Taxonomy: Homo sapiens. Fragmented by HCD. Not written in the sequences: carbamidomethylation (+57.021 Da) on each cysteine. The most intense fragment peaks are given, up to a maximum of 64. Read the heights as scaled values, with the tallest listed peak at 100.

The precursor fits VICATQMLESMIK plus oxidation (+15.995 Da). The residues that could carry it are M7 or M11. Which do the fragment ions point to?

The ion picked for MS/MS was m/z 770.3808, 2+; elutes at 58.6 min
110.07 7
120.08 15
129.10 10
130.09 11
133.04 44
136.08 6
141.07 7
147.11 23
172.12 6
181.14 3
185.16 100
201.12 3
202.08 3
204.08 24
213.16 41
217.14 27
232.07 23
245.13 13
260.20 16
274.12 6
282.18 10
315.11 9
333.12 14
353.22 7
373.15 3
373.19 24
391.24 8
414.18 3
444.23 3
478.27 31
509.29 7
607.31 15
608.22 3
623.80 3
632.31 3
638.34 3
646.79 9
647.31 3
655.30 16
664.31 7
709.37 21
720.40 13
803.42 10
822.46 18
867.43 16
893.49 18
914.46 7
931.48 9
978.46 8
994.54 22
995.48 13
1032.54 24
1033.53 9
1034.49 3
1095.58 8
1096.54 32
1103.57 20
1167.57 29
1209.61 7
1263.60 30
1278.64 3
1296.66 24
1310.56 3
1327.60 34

The site turns out to be M7: VICATQM[Oxidation]LESMIK. y4+ at 478.27, y5+ at 607.31 and y6+ at 720.40 can be matched with the modification on M7, but not with it on M11.

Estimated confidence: 99%
Peak assignments: y1-H2O+ (129.10); y1-NH3+ (130.09); imm. C(cam) (133.04); y1+ (147.11); a2+ (185.16); CA-CO internal (204.08); b2+ (213.16); MI-CO internal (217.14); CA internal (232.07); MI internal (245.13); y2+ (260.20); IC internal (274.12); CAT-H2O internal (315.11); CAT internal (333.12); b3+ (373.19); y3+ (391.24); b4+ (444.23); y4+ (478.27); y5+ (607.31); y11-CH4SO++ (632.31); y11-H2O++ (655.30); y11++ (664.31); y6+ (720.40); y7+ (867.43); y8-NH3+ (978.46); y8+ (995.48); y9-CH4SO+ (1032.54); y9+ (1096.54); y10-CH4SO+ (1103.57); y10+ (1167.57); y11-CH4SO+ (1263.60); y11+ (1327.60)